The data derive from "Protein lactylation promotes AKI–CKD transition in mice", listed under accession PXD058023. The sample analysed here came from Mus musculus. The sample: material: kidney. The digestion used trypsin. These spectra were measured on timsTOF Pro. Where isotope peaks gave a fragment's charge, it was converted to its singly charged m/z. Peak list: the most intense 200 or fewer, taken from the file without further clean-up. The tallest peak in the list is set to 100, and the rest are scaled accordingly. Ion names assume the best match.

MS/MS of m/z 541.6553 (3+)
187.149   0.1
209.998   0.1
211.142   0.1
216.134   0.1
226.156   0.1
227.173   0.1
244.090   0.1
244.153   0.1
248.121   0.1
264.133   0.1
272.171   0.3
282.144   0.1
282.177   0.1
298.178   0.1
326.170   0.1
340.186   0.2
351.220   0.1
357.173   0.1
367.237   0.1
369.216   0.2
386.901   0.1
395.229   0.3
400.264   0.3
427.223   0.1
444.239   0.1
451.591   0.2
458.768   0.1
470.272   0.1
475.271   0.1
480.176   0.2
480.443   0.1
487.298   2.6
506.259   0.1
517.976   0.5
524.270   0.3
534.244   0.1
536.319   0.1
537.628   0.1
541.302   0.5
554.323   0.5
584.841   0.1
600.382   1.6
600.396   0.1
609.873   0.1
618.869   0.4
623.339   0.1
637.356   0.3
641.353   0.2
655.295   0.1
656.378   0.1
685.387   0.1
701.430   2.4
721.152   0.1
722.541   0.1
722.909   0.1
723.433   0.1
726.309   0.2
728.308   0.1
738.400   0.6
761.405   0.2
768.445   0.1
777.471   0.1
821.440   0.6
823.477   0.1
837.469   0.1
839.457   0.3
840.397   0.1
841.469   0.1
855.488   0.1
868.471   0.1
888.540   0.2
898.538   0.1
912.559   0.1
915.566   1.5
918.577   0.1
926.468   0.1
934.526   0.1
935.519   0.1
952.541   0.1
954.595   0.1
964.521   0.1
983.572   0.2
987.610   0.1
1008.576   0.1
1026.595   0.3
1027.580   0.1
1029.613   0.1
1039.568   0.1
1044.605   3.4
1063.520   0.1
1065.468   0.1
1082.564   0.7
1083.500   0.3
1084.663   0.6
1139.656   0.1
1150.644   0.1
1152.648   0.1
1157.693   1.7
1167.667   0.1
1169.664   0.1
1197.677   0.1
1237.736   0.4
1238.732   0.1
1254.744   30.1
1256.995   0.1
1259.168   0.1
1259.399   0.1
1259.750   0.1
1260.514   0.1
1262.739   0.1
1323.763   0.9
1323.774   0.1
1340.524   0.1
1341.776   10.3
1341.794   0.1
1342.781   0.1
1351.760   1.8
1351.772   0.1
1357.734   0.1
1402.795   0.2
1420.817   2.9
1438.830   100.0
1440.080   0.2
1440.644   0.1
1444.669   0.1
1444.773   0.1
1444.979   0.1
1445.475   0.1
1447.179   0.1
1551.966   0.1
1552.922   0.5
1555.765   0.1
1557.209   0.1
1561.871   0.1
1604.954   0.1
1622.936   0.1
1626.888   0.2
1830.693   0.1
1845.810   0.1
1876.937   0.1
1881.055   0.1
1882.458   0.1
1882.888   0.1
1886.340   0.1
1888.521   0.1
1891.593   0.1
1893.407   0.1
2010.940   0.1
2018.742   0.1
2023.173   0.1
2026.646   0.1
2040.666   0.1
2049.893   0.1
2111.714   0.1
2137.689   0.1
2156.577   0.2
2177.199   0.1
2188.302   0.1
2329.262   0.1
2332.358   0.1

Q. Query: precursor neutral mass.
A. Taking the proton mass 1.00728 off the m/z and then multiplying by 3 gives 1621.944 Da.

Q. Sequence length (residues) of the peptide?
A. Peptide length = 14 residues.

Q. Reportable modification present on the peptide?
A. Yes. On the peptide: hydroxyisobutyrylation on K8.

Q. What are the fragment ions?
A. y2 at 272.171, y3 at 400.264, y4 at 487.298, y4²⁺ at 244.153, y5 at 600.382, y6 at 701.430, y6²⁺ at 351.220, y7 at 915.566, y8 at 1044.605, y9 at 1157.693, y10 at 1254.744, y11 at 1341.776, y12 at 1438.830, y13³⁺ at 517.976, b3 at 282.177, b4 at 369.216, b12 at 1351.772, y4-NH3 at 470.272, y7-NH3 at 898.538, y8-H2O at 1026.595, y8-NH3 at 1027.580, y10-H2O²⁺ at 618.869, y11-H2O at 1323.763, y12-H2O at 1420.817, int LP at 211.142, int SK at 216.134, int KP at 226.156, int PSP-H2O at 264.133, int PSP at 282.144, int LPS at 298.178, int PIE at 340.186, int LPSP at 395.229, int PSPIE at 524.270, int PIEK[hydroxyisobutyryl] at 554.323, int PSPIEK[hydroxyisobutyryl] at 738.400, y11 iso1 at 1342.781

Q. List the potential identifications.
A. ALPSPIEK[hydroxyisobutyryl]TISKPR (confidence 0.90)